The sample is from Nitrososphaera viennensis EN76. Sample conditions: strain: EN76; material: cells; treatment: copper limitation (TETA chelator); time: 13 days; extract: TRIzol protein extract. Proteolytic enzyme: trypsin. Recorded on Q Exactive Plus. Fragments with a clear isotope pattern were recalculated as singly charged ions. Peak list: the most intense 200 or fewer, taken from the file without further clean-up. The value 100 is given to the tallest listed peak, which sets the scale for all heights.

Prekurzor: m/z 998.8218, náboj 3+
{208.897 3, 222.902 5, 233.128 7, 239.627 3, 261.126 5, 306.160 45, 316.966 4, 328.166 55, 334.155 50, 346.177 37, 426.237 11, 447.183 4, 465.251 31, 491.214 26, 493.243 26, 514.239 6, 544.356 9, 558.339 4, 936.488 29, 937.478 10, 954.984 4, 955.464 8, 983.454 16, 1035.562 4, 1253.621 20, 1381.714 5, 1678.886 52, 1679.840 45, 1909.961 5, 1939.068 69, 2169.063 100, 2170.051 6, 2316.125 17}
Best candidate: FWPTFFPYTEPSLQSMVYNDRLQK, 90%
PTMs: none
Formula: C142H200N32O38S
Precursor error: +0.5 ppm
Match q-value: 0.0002
Protein match: phenylalanine--tRNA ligase (pheS, A0A060HBR9)
Location: 411-434
Neutral mass: 2993.444 Da
Peak assignments:
y4+: 544.36
y7+ +YND: 936.49
y8+ +V: 1035.56
y10+ +SM: 1253.62
y11+ +Q: 1381.71
y14+ +PSL: 1678.89
y16++ +TE: 954.98
y18+ +PY: 2169.06
y19+ +F: 2316.13
b2+ +FW: 334.16
b4-H2O+: 514.24
a2+: 306.16
PTF-H2O internal: 328.17
PTF internal: 346.18
PSLQ internal: 426.24
PYTE internal: 491.21
PTFF internal: 493.24
y18+ M+1: 2170.05